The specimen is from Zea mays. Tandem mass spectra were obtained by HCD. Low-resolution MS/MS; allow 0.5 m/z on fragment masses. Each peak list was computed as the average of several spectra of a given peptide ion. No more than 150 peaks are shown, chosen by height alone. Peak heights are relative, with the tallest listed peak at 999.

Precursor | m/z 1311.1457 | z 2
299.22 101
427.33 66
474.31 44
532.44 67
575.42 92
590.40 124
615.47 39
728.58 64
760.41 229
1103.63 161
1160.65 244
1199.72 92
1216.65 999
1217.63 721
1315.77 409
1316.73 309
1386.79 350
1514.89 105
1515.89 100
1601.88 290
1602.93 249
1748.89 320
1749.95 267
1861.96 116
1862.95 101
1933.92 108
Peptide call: YEPEAVAIFSQAVGGPTNTNDATLR [90%]
Formula: C114H177N31O40
Monoisotopic mass: 2620.2769 Da
Matched intensity: 84%
Cleavages seen: 9 of 24
Stretches of unproven order: Y1-A5, V6-A7, G14-N20, D21-R25
Matched peaks: 1216.65 is y12, 1217.63 is y12 iso1, 1315.77 is y13, 1386.79 is y14, 1748.89 is y17, 1316.73 is y13 iso1, 1601.88 is y16, 1749.95 is y17 iso1, 1602.93 is y16 iso1, 760.41 is b7, 590.40 is b5, 1861.96 is y18, 1514.89 is y15, 1862.95 is y18 iso1, 1515.89 is y15 iso1, 1199.72 is y12-NH3, 575.42 is y5